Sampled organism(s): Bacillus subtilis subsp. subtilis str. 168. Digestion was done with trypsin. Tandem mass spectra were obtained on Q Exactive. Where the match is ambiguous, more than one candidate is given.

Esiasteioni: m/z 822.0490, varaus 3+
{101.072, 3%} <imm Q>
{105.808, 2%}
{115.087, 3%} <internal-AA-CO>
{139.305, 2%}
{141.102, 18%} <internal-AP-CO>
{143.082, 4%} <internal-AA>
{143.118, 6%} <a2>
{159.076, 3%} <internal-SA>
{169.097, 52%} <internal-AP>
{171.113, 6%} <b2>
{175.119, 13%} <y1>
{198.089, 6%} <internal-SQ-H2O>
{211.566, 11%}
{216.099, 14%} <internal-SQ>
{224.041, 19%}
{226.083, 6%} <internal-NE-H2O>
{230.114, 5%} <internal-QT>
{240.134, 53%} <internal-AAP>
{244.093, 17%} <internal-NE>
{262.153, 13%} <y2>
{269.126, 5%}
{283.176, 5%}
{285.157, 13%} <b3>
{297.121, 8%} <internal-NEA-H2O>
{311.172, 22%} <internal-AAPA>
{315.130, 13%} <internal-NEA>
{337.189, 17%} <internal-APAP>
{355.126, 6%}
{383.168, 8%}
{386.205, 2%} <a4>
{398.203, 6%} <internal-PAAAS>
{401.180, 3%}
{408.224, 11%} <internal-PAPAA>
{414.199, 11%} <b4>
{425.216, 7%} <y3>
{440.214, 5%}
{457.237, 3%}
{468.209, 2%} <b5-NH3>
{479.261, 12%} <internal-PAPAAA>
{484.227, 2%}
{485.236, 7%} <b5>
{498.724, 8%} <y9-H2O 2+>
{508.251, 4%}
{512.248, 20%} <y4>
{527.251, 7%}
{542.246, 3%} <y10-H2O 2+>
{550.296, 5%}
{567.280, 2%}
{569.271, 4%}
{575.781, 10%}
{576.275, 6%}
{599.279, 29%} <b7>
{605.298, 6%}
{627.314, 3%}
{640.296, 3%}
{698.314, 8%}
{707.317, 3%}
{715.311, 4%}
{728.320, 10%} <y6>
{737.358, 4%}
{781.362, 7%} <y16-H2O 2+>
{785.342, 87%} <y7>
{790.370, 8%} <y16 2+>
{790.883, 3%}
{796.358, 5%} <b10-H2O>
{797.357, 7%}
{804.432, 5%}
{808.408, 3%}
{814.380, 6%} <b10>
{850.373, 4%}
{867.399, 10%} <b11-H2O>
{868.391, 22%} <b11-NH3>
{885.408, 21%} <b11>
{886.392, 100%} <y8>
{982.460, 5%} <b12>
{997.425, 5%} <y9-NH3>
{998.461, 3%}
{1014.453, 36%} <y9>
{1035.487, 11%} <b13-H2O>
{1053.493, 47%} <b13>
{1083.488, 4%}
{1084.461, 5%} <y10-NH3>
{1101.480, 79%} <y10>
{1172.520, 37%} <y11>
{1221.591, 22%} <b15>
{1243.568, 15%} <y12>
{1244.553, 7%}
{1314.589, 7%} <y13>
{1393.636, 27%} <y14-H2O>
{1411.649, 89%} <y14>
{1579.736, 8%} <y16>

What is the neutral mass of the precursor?
The neutral mass is 2463.125 Da, from (m/z − 1.00728) × 3.

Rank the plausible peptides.
GLNEAGGGSAAPAPAAASQTGESSYSR
Est. probability: 99%

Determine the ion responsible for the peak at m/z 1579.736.
You are looking at y16 at m/z 1579.736, which corresponds to the last 16 residues (PAPAAASQTGESSYSR), charge 1+.

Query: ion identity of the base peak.
m/z 886.392 is assigned as y8, that is, the last 8 residues (TGESSYSR), charge 1+.

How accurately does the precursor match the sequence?
The mass error is -0.4 ppm, as the calculated m/z is 822.0494.